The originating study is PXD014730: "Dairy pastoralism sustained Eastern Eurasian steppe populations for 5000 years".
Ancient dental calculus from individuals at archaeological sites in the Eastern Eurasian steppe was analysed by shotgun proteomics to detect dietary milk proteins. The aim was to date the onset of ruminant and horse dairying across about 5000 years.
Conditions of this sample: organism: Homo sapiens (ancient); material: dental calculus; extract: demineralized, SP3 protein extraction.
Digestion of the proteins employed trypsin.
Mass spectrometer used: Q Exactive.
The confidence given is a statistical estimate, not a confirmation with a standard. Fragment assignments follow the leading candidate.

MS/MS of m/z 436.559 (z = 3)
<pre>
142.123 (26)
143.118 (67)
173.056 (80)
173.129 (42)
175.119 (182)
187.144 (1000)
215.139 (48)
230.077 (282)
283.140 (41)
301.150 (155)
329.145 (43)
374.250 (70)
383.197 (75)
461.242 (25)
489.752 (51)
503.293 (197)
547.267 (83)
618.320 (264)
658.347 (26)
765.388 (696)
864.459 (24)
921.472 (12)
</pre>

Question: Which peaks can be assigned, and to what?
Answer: 175.119 -> y1 +R | 374.250 -> y3 +AK | 503.293 -> y4 +Q[Deamidated] | 618.320 -> y5 +D | 765.388 -> y6 +F | 383.197 -> y6^2 | 864.459 -> y7 +V | 921.472 -> y8 +G | 461.242 -> y8^2 | 489.752 -> y9^2 +G | 547.267 -> y10^2 +D | 215.139 -> b2 +TL | 301.150 -> y5-NH3^2 | 187.144 -> a2 | 173.056 -> int(DG) | 230.077 -> int(DGG) | 329.145 -> int(DGGV)

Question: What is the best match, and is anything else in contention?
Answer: {"TLDGGVFDQ[Deamidated]AKR": "near certain, 99%"}

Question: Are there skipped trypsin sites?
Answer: 1, on the C-terminal side of K11.

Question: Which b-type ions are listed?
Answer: b2.

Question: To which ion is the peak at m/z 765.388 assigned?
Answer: mz=765.388; ion=y6; description=the last 6 residues (FDQAKR), charge 1+